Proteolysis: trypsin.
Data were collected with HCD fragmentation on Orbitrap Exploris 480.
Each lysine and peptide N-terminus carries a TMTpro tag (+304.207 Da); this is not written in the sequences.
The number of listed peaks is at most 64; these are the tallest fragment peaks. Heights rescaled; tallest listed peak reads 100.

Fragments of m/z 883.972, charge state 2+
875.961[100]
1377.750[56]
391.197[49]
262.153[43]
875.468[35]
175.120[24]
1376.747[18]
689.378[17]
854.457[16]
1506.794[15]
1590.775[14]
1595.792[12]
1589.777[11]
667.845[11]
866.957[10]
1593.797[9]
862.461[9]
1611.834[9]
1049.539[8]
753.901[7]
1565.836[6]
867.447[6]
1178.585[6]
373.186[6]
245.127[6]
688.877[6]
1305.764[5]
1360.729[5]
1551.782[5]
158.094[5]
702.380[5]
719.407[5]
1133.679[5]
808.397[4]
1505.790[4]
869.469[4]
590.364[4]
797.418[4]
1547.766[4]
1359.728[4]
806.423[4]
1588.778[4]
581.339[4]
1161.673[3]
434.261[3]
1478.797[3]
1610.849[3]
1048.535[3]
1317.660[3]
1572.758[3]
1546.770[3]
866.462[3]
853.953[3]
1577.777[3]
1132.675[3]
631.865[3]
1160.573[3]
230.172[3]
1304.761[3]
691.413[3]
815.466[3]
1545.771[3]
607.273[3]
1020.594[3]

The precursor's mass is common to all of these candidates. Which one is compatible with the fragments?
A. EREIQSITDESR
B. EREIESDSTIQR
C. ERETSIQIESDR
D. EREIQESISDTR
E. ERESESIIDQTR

A, that is, EREIQSITDESR. Totals of matched b and y ions: 11 for A, 5 for B, 5 for C, 8 for D and 6 for E.

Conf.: secure
Interpreted peaks:
158.094: y1-17
175.120: y1
245.127: y2-17
262.153: y2
373.186: y3-18
391.197: y3
434.261: b1
590.364: b2
607.273: y5
688.877: b9^2
691.413: a3
702.380: b3-17
719.407: b3
815.466: b4-17
1048.535: y9
1359.728: b9-17
1360.729: b9-17 isotope
1376.747: b9
1505.790: b10